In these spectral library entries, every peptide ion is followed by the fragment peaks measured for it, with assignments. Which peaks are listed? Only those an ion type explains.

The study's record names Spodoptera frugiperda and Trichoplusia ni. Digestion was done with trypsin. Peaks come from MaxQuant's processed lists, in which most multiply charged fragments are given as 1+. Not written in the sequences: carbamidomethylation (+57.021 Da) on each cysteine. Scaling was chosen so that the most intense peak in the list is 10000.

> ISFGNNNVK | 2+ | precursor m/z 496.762
120.081 2603 = F immonium
129.103 206 = y1-18
130.086 363 = y1-17
147.113 366 = y1
173.129 2397 = a2
183.112 247 = b2-18
201.123 2250 = b2
207.113 1099 = int. SF-28
235.108 220 = int. SF
360.225 484 = y3
396.703 1010 = y7^2
474.270 465 = y4
588.316 454 = y5
645.331 6489 = y6
775.380 363 = y7-17
792.401 7090 = y7
861.421 462 = y8-18
862.410 980 = y8-17
879.430 10000 = y8
Estimated probability: 99%

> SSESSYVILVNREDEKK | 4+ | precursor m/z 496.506
129.103 2065 = y1-18
130.086 827 = y1-17
136.076 3550 = Y immonium
147.077 358 = a2
147.114 1592 = y1
175.071 286 = b2
185.165 995 = int. VI-28
199.071 268 = int. SE-18
199.181 1134 = int. IL-28
213.160 381 = int. VI
217.083 313 = int. SE
227.175 919 = int. IL
251.103 416 = int. SY
275.210 903 = y2
286.104 966 = b3-18
304.115 284 = b3
404.251 460 = y3
478.175 292 = b5
500.265 311 = y8-18^2
556.806 371 = y9-18^2
623.233 848 = b6-18
641.236 347 = b6
724.352 428 = b13-17^2
840.456 1425 = y14^2
918.464 466 = y7
1017.532 4546 = y8
1130.617 8945 = y9
1243.702 10000 = y10
1342.782 1639 = y11
Estimated probability: 99%

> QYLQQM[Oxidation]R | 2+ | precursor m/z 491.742
136.076 1102 = Y immonium
175.119 1580 = y1
258.157 748 = y2-64
264.134 4216 = a2
274.118 2480 = b2-18
275.103 527 = b2-17
292.131 983 = b2
322.154 1671 = y2
337.667 185 = y5-17^2
386.215 3097 = y3-64
387.204 997 = b3-18
388.186 1066 = b3-17
405.213 790 = b3
433.187 631 = y3-17
450.213 4200 = y3
514.273 7059 = y4-64
560.260 308 = y4-18
561.245 2629 = y4-17
578.272 7112 = y4
627.358 10000 = y5-64
674.332 529 = y5-17
691.356 7469 = y5
790.416 1808 = y6-64
854.424 1402 = y6
Estimated probability: 99%